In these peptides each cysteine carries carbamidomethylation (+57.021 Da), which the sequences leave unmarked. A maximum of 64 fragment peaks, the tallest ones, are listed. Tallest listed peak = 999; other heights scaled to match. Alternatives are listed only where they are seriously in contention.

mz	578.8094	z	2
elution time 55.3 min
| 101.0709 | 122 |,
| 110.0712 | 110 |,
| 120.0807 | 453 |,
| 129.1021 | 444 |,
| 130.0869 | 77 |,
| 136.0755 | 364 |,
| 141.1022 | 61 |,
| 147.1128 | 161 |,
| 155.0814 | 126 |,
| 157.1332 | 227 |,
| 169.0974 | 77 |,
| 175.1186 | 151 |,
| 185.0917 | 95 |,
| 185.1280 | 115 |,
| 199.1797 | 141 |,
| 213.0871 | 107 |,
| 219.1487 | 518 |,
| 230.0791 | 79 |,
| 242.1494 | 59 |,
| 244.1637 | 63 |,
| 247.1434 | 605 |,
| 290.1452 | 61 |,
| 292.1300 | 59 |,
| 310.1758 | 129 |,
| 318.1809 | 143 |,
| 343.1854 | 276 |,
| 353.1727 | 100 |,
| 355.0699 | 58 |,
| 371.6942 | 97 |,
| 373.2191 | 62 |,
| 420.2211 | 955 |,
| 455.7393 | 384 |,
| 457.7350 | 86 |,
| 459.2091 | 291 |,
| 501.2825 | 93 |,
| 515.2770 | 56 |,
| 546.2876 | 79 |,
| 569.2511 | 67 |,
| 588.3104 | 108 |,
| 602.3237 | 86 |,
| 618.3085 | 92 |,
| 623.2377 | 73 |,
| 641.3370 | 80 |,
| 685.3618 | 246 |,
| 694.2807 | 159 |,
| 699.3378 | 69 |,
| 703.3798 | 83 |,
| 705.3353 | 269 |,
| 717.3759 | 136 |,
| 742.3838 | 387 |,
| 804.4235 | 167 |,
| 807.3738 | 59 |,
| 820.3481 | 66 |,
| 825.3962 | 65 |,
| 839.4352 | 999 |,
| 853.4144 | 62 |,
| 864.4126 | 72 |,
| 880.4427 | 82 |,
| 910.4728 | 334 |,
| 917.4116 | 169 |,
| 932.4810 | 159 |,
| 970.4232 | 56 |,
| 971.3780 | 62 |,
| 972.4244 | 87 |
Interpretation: FVAPGPSGAPTR (confidence 99%)
Modified residues: none
Chemical formula: C52H81N15O15
Calculated monoisotopic mass: 1155.6037 Da
Precursor mass error: +0.5 ppm
Matched intensity: 54%
Bonds covered: 8 of 11
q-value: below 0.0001
Order not shown by the fragments: F1-V2, G8-A9, P10-T11
Matched peaks: imm F = 120.08; internal-AP-CO = 141.10; internal-PG = 155.08; internal-AP = 169.10; y1 = 175.12; internal-PS = 185.09; a2 = 219.15; b2 = 247.14; b3 = 318.18; y7 2+ = 343.19; y8 2+ = 371.69; y3 = 373.22; y9 2+ = 420.22; y10 2+ = 455.74; y5 = 501.28; y6 = 588.31; y7 = 685.36; y8 = 742.38; y9 = 839.44; y10 = 910.47

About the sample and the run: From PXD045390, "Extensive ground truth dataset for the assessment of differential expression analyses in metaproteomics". enzyme=trypsin. The instrument in this experiment was Orbitrap Exploris 480; ions were fragmented by HCD.